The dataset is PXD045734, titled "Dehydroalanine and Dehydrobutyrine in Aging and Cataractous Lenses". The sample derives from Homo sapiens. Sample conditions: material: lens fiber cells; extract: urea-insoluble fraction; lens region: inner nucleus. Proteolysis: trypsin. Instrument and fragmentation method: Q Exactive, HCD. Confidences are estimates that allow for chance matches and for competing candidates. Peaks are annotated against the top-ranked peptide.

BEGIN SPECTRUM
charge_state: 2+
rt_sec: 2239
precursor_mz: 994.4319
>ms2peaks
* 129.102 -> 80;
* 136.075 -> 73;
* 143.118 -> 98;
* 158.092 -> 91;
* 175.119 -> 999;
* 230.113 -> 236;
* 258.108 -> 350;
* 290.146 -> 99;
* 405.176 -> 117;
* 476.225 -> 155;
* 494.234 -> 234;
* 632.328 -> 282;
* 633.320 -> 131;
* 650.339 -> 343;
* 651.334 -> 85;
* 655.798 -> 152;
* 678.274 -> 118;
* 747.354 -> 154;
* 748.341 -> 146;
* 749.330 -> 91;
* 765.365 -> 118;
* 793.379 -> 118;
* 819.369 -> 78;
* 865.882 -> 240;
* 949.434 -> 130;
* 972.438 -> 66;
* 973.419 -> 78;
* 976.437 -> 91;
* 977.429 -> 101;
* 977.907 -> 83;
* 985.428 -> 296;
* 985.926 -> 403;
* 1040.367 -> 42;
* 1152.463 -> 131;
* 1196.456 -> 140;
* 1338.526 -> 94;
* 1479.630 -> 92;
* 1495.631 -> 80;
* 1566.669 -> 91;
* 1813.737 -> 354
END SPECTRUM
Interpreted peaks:
175.119	y1
290.146	y2
494.234	y4
650.339	y5
765.365	y6
655.798	y11++
865.882	y15++
258.108	b2
405.176	b3
678.274	b6
1152.463	b10
1338.526	b12
1813.737	b16
158.092	y1-NH3
476.225	y4-H2O
632.328	y5-H2O
747.354	y6-H2O
748.341	y6-NH3
819.369	y7-NH3
1479.630	y13-NH3
1566.669	y14-NH3
230.113	a2
985.428	prec-H2O++
985.926	prec-NH3++
Peptide: (cam)-AEFSGEC(cam)SNLADRGFDR
ID confidence: 65%
Lower-ranked matches: AE(cam)FSGEC(cam)SNLADRGFDR - 10%
Precursor neutral mass: 1986.849 Da